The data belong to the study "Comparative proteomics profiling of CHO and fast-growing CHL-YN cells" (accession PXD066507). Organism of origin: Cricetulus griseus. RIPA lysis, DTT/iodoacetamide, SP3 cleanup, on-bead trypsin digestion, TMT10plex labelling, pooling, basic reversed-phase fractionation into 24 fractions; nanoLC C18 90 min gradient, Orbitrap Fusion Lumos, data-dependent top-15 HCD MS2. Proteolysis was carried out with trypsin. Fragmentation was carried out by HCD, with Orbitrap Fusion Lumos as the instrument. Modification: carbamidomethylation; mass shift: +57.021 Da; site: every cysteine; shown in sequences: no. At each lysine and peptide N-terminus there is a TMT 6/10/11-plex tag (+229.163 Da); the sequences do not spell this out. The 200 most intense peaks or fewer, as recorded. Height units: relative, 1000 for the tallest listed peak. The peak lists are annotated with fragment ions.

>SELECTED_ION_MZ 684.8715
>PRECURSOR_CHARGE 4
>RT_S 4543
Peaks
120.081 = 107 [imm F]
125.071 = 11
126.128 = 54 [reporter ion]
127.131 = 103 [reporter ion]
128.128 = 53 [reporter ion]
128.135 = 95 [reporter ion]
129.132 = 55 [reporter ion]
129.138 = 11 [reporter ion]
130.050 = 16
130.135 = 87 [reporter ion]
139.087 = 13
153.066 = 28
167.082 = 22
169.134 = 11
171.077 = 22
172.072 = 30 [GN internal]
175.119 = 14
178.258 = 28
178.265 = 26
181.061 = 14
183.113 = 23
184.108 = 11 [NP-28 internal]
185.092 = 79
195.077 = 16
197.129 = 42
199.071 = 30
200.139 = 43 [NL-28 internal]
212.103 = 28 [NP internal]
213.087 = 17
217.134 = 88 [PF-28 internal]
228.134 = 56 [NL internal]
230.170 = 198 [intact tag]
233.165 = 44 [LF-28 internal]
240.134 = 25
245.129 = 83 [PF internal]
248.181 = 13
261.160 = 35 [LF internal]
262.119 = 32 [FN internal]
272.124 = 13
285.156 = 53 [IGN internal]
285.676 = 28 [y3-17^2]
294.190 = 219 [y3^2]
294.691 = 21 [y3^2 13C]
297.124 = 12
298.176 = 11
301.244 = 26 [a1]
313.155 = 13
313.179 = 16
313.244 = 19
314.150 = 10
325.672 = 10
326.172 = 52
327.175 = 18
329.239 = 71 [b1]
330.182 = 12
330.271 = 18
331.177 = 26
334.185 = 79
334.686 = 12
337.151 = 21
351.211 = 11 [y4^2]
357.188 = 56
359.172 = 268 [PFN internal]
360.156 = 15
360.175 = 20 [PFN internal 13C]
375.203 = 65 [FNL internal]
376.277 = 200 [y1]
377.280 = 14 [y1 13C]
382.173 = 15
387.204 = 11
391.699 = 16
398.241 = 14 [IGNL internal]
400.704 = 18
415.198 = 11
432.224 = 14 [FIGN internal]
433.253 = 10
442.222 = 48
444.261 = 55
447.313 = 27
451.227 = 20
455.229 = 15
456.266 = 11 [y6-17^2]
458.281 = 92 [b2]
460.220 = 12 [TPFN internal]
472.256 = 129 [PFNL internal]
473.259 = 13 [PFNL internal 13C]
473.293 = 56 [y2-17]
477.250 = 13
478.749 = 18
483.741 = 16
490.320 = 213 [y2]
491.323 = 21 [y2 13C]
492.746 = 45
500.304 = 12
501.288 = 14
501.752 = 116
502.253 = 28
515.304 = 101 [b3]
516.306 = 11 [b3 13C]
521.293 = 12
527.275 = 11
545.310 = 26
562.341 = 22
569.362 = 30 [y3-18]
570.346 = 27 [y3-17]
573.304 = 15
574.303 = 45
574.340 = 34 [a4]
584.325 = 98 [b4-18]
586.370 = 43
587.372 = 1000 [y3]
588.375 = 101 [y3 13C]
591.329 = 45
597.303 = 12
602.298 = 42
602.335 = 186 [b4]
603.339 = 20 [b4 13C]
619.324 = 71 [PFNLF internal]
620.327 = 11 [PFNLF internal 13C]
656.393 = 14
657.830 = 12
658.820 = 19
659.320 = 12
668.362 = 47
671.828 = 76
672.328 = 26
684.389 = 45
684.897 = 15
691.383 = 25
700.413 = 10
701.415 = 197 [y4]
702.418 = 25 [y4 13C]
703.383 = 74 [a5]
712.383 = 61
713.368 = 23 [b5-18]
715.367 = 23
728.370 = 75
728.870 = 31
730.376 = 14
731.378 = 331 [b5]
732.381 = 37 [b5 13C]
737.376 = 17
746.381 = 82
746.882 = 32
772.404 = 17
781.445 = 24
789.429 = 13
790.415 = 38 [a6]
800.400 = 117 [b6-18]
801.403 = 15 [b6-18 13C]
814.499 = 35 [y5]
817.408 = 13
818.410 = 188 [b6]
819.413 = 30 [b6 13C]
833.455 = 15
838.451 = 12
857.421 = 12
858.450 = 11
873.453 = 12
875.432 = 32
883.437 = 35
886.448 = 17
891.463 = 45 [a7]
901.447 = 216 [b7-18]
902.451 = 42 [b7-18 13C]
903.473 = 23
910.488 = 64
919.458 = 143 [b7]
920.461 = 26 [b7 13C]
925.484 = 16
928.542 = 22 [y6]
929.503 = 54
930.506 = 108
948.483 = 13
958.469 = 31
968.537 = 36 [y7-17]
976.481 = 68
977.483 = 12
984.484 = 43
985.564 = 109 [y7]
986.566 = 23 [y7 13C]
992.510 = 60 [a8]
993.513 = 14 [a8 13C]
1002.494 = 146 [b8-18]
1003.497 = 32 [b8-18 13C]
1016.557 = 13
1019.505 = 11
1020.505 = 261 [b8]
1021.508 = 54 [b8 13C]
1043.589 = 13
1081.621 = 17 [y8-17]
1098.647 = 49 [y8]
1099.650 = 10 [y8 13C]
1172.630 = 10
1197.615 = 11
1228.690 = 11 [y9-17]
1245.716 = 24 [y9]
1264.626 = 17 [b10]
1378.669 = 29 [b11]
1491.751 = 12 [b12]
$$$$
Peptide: VEGSESTTPFNLFIGNLNPNK
Chance of being right: 99%
Other possibilities: -
PTMs: only the fixed ones; Elemental formula: C117[13C]8H196N28[15N]2O38; Error: +1.2 ppm; Explained intensity: 70%; Bond coverage: 19 of 20; Stretches of unproven order: P9-F10